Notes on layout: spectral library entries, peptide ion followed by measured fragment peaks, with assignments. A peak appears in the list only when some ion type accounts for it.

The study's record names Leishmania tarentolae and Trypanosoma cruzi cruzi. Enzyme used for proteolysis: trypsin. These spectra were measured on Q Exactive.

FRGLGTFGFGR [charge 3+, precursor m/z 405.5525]
86.097	5	L/I immonium
112.087	5	R-NH3 immonium
120.081	100	F immonium
158.092	7	y1-NH3
175.119	10	y1
232.139	21	y2
287.150	7	b2-NH3
379.207	12	y3
436.230	73	y4
531.306	9	b5
583.296	15	y5
604.357	12	a6
614.339	9	b6-H2O
632.349	14	b6
Conf.: very strong